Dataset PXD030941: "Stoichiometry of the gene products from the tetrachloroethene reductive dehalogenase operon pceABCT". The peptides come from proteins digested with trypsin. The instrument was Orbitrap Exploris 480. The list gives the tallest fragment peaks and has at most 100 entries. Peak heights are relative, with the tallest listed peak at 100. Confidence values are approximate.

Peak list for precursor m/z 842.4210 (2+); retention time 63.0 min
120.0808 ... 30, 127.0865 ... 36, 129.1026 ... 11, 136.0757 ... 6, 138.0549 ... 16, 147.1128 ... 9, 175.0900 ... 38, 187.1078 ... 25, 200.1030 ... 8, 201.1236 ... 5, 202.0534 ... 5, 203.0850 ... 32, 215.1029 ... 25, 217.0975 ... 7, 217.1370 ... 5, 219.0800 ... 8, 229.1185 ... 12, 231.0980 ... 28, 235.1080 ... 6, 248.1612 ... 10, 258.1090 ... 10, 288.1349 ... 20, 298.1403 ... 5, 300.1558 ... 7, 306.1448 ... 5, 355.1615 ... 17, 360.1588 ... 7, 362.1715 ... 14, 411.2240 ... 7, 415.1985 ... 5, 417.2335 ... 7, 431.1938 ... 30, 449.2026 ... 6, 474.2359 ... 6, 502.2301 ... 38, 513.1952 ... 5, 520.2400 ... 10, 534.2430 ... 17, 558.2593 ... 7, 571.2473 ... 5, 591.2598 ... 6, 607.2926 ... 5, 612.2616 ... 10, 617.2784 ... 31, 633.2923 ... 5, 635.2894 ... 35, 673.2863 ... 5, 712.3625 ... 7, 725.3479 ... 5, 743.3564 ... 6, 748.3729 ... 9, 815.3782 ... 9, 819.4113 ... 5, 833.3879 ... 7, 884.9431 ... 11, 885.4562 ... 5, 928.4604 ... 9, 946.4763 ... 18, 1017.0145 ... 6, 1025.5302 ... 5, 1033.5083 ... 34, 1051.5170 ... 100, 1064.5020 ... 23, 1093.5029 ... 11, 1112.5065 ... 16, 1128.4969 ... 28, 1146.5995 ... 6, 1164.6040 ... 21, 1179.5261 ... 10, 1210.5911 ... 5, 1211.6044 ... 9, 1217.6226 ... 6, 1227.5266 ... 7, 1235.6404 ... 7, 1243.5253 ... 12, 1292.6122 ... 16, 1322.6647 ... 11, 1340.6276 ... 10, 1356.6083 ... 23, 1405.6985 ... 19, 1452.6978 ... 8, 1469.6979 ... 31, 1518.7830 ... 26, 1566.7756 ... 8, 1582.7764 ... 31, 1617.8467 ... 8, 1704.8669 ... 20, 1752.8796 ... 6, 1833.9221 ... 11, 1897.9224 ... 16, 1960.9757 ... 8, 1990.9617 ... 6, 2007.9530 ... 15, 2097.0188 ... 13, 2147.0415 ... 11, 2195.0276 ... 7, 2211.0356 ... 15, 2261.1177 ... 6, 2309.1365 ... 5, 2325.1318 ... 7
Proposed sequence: DVFSALPNQGHTPTLS
How sure: 0.90
Also possible: nothing close
Mods: none; Elemental formula: C74H114N20O25; Monoisotopic mass: 1682.8264 Da; Precursor error: +0.6 ppm; Share of listed intensity explained: 34%; Backbone bonds with an ion: 7 of 15; Peptide ends: one end was not made by the enzyme; Order not shown by the fragments: D1-V2, P7-Q9, G10-T12, P13-S16
Fragment ions: 120.0808 (imm F), 187.1078 (a2), 201.1236 (y2-18), 215.1029 (b2), 288.1349 (int. FSA-18), 300.1558 (int. TPT), 306.1448 (int. FSA), 362.1715 (b3), 417.2335 (y4), 431.1938 (b4-18), 449.2026 (b4), 502.2301 (b5-18), 520.2400 (b5), 534.2430 (int. PNQGH), 635.2894 (int. PNQGHT), 712.3625 (y7), 1033.5083 (y10-18), 1051.5170 (y10), 1146.5995 (y11-18), 1164.6040 (y11), 1217.6226 (y12-18), 1235.6404 (y12), 1322.6647 (y13)